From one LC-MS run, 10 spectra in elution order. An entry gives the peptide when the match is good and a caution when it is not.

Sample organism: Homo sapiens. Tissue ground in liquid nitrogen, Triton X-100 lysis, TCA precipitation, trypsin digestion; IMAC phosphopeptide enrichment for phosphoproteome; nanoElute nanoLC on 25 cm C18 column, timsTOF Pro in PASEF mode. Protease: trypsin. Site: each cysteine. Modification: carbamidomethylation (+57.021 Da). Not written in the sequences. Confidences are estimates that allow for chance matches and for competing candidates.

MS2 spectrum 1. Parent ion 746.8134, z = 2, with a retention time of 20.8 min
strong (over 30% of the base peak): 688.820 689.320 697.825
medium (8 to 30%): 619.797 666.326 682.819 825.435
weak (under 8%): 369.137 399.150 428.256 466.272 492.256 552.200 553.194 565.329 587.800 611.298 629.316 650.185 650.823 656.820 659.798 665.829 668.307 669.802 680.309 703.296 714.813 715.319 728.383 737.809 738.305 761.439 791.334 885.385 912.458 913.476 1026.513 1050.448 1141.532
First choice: SS[Phospho]PDNSPVHGM[Oxidation]LR (fairly high); S[Phospho]SPDNSPVHGM[Oxidation]LR (very low)
These differ only in where the modification sits.
Mods: phosphorylation on S2 and oxidation on M11 | Matched intensity: 57% | Protein: Calcium-activated potassium channel subunit alpha-1 (KCNMA1, Q12791) | Precursor neutral mass: 1491.612 Da
Annotated peaks for the leading candidate:
492.256,y4
629.316,y5
728.383,y6
825.435,y7
912.458,y8
1026.513,y9
1141.532,y10
619.797,y11++
703.296,y12++
428.256,y4-CH4SO
761.439,y7-CH4SO
587.800,y11-CH4SO++
369.137,b4-H3PO4
697.825,p-H3PO4++
714.813,p-CH4SO++
737.809,p-H2O++
738.305,p-NH3++
715.319,p-CH4SO++ M+1

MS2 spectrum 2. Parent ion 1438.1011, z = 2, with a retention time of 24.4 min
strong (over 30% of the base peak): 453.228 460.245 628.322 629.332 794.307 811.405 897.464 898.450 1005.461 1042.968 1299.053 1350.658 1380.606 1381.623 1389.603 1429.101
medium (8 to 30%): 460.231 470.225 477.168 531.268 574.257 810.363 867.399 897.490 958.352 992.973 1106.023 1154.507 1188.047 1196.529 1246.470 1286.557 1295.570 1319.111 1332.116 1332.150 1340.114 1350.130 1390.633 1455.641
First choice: TS[Phospho]PTTPEASATNSPCTS[Phospho]KPATPAPSEK (very low); TS[Phospho]PTTPEASATNS[Phospho]PCTSKPATPAPSEK (very low); TSPTT[Phospho]PEASATNSPCTS[Phospho]KPATPAPSEK (very low); TS[Phospho]PTTPEASATNSPCT[Phospho]SKPATPAPSEK (very low)
These differ only in where the modification sits.
Precursor neutral mass: 2874.188 Da
Annotated peaks for the leading candidate:
460.245,y4
531.268,y5
628.322,y6
897.464,y9
1154.507,y22++
794.307,b7
810.363,y15-H2O++
867.399,y16-H2O++
1196.529,y23-NH3++
1295.570,y25-NH3++
470.225,b5-H3PO4
1429.101,p-H2O++

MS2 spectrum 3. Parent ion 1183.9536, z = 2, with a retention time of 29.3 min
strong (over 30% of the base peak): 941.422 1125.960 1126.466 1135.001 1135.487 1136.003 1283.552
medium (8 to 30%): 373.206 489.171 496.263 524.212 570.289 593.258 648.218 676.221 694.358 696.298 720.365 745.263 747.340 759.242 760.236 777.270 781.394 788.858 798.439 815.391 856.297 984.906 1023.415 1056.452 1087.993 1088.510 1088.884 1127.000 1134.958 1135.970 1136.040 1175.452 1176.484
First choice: DMAECS[Phospho]TPLPEDCSPTHSPR (low); DMAECST[Phospho]PLPEDCSPTHSPR (low)
These differ only in where the modification sits.
Protein: A-kinase anchor protein 13 (AKAP13, Q12802) | Precursor neutral mass: 2365.893 Da
Annotated peaks for the leading candidate:
496.263,y4
694.358,y6
781.394,y7
941.422,y8
1056.452,y9
593.258,y10++
1126.466,y19++
788.858,y14-NH3++
777.270,b7-H3PO4
1134.958,p-H3PO4++
1175.452,p-NH3++

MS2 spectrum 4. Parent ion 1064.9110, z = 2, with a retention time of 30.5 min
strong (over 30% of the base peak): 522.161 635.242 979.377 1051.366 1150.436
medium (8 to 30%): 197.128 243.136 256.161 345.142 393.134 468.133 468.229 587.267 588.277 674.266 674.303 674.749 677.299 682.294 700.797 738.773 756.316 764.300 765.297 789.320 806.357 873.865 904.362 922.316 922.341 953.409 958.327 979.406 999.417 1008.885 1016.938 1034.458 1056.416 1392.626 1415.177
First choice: IHSNSS[Phospho]SEEVSQELESDDG (very low); IHSNS[Phospho]SSEEVSQELESDDG (very low); IHS[Phospho]NSSSEEVSQELESDDG (very low); IHSNSSS[Phospho]EEVSQELESDDG (very low)
These differ only in where the modification sits.
Protein: PTB-containing, cubilin and LRP1-interacting protein (PID1, Q7Z2X4) | Precursor neutral mass: 2127.807 Da
Annotated peaks for the leading candidate:
522.161,y5
635.242,y6
764.300,y7
979.377,y9
922.341,b8
1051.366,b9
1150.436,b10
953.409,b9-H3PO4
674.266,b12-H2O++
674.749,b12-NH3++
738.773,b13-H2O++
1056.416,p-NH3++

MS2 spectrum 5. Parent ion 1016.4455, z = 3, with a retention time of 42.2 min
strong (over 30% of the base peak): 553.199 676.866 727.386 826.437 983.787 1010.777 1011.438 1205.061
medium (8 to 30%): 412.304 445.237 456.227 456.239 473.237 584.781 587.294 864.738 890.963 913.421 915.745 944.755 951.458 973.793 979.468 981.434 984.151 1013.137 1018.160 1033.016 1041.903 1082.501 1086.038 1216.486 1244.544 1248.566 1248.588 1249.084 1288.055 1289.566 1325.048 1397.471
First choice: TNSGISSAS[Phospho]GGS[Phospho]TEPTTPDSERPAQALLR (very low); TNSGISSAS[Phospho]GGST[Phospho]EPTTPDSERPAQALLR (very low); TNSGISS[Phospho]ASGGS[Phospho]TEPTTPDSERPAQALLR (very low); TNSGISS[Phospho]ASGGST[Phospho]EPTTPDSERPAQALLR (very low)
These differ only in where the modification sits.
Precursor neutral mass: 3046.315 Da
Annotated peaks for the leading candidate:
676.866,y12++
727.386,y13++
826.437,y15++
890.963,y16++
1244.544,y23++
1288.055,y24++
915.745,y26+++
944.755,y27+++
473.237,b5
1033.016,y20-H3PO4++
445.237,a5
983.787,p-H3PO4+++
1010.777,p-NH3+++

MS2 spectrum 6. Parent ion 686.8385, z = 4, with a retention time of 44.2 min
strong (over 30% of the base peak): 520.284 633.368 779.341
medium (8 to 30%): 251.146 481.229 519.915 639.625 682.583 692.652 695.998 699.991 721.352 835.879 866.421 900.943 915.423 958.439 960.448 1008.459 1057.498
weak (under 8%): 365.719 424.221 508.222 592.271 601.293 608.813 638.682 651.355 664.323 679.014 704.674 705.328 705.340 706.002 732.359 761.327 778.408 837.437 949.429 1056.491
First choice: HIPTALPVSGTLSSS[Phospho]NPDLLQSHHR (very low); HIPTALPVSGTLS[Phospho]SSNPDLLQSHHR (very low); HIPTALPVSGTLSS[Phospho]SNPDLLQSHHR (very low)
These differ only in where the modification sits.
Protein: Rap guanine nucleotide exchange factor 2 (RAPGEF2, Q9Y4G8) | Precursor neutral mass: 2743.325 Da
Annotated peaks for the leading candidate:
664.323,y5
608.813,y10++
779.341,y13++
835.879,y14++
958.439,y17++
1056.491,y19++
704.674,y19+++
251.146,b2
520.284,b5
633.368,b6
365.719,b7++
949.429,y17-H2O++
682.583,p-NH3++++

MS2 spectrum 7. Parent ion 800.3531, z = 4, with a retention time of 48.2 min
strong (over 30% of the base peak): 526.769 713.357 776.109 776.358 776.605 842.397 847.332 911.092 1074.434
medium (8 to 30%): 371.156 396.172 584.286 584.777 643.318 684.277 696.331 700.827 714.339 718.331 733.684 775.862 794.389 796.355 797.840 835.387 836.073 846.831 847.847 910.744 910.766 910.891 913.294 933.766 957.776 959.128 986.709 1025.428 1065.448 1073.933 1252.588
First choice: TEAS[Phospho]PESMLSPSHGSNPIEDPLEAETQHK (medium); T[Phospho]EASPESMLSPSHGSNPIEDPLEAETQHK (very low)
These differ only in where the modification sits.
Protein: Bromodomain-containing protein 8 (BRD8, Q9H0E9) | Precursor neutral mass: 3197.383 Da
Annotated peaks for the leading candidate:
713.357,y6
842.397,y7
526.769,y9++
584.286,y10++
1252.588,y23++
835.387,y23+++
910.766,y25+++
913.294,b8
846.831,b16++
1073.933,b20++
696.331,y6-NH3
371.156,b4-H3PO4
684.277,b7-H3PO4
797.840,b16-H3PO4++
775.862,p-H3PO4++++
776.109,p-H3PO4++++ M+1
776.358,p-H3PO4++++ M+2
776.605,p-H3PO4++++ M+3
847.332,b16++ M+1
1074.434,b20++ M+1

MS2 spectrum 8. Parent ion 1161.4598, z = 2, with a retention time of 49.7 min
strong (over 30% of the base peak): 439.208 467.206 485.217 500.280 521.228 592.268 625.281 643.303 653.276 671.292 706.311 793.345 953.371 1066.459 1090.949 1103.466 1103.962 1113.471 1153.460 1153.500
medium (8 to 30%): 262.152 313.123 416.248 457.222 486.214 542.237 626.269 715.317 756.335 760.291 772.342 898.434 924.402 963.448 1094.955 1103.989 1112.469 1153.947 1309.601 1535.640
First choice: GPGSWWTS[Phospho]TESLCSNASGDSR (fairly high); GPGSWWTST[Phospho]ESLCSNASGDSR (very low)
These differ only in where the modification sits.
Mods: phosphorylation on S8 | Matched intensity: 48% | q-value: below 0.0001 | Protein: KN motif and ankyrin repeat domain-containing protein 2 (KANK2, Q63ZY3) | Precursor neutral mass: 2320.905 Da
Annotated peaks for the leading candidate:
262.152,y2
521.228,y5
592.268,y6
706.311,y7
793.345,y8
953.371,y9
1066.459,y10
1153.500,y11
485.217,b5
671.292,b6
772.342,b7
467.206,b5-H2O
653.276,b6-H2O
457.222,a5
643.303,a6
1112.469,p-H3PO4++
715.317,int(PGSWWT)

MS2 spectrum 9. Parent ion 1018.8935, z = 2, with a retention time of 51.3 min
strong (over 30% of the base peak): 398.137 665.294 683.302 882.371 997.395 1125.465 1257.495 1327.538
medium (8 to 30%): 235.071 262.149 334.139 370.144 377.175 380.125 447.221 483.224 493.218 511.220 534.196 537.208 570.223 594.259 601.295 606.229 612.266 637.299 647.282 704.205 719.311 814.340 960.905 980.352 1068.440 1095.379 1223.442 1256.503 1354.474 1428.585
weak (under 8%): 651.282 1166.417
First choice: M[Oxidation]SYLTAMGADYLS[Phospho]CDSR (high)
Mods: oxidation on M1 and phosphorylation on S13 | Matched intensity: 93% | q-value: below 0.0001 | Protein: Tight junction protein 2 (TJP2, Q9UDY2) | Precursor neutral mass: 2035.772 Da
Annotated peaks:
262.149,y2
377.175,y3
537.208,y4
704.205,y5
980.352,y7
1095.379,y8
1166.417,y9
1223.442,y10
1354.474,y11
235.071,b2
398.137,b3
511.220,b4
612.266,b5
683.302,b6
814.340,b7
606.229,y5-H3PO4
719.311,y6-H3PO4
882.371,y7-H3PO4
997.395,y8-H3PO4
1068.440,y9-H3PO4
1125.465,y10-H3PO4
1256.503,y11-H3PO4
1327.538,y12-H3PO4
1428.585,y13-H3PO4
334.139,b3-CH4SO
380.125,b3-H2O
447.221,b4-CH4SO
493.218,b4-H2O
594.259,b5-H2O
665.294,b6-H2O
370.144,a3
483.224,a4
1257.495,y11-H3PO4 M+1

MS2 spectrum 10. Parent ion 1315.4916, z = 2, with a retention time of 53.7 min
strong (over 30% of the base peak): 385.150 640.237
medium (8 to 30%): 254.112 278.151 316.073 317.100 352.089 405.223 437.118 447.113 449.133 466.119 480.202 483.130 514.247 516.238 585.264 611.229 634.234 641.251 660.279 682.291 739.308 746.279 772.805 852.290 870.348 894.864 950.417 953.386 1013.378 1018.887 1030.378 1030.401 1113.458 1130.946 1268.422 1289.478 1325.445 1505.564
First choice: S[Phospho]PSMISNDSETLEECMVCSDMK (very low); SPS[Phospho]MISNDSETLEECMVCSDMK (very low); SPSMISNDS[Phospho]ETLEECMVCSDMK (very low); SPSMIS[Phospho]NDSETLEECMVCSDMK (very low)
These differ only in where the modification sits.
Protein: E3 ubiquitin-protein ligase MIB1 (MIB1, Q86YT6) | Precursor neutral mass: 2628.969 Da
Annotated peaks for the leading candidate:
278.151,y2
640.237,y5
739.308,y6
870.348,y7
1030.378,y8
352.089,b3
483.130,b4
1130.946,y19-H2O++
254.112,b3-H3PO4
385.150,b4-H3PO4
585.264,b6-H3PO4
1030.401,b10-H3PO4